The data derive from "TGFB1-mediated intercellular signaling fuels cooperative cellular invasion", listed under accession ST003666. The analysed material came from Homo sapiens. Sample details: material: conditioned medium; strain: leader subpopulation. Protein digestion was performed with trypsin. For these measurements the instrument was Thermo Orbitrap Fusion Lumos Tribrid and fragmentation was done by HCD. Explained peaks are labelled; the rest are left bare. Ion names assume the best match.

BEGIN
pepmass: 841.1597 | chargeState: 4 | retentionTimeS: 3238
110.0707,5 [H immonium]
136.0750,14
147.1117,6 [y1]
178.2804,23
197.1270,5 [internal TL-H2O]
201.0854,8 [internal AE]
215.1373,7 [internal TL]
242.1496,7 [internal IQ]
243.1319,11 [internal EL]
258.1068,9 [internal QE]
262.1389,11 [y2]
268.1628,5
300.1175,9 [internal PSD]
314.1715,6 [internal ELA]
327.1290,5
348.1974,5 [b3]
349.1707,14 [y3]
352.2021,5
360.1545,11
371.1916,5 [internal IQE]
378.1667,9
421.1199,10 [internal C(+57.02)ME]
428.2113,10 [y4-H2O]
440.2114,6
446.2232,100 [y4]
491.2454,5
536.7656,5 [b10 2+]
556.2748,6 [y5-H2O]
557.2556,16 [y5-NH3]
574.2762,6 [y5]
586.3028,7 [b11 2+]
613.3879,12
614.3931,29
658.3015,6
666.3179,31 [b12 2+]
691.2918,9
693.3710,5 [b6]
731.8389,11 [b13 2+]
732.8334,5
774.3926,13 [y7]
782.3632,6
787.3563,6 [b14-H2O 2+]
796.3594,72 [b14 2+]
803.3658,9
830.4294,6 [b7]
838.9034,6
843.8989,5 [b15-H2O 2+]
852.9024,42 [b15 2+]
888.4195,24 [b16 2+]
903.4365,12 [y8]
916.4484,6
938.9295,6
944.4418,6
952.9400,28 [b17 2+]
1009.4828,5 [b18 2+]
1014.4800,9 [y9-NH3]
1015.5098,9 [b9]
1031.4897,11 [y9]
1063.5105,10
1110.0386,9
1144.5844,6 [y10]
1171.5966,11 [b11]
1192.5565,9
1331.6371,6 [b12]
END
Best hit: PLHTLMHGQGVC(+57.02)MELAEIEAIQESLQPSDK [99%]
Mods: carbamidomethylation on C12 | Molecular formula: C143H233N39O48S3 | Error: -1.6 ppm | Backbone bonds with an ion: 22 of 29 | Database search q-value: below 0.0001 | From protein: Insulin-like growth factor-binding protein 4 (IGFBP4, P22692) | Position in protein: 89-118 | Species: Homo sapiens | Neutral mass: 3360.610 Da | Residues the ladder does not order: P1-H3, T4-M6, G8-Q9, E19-A20, S24-L25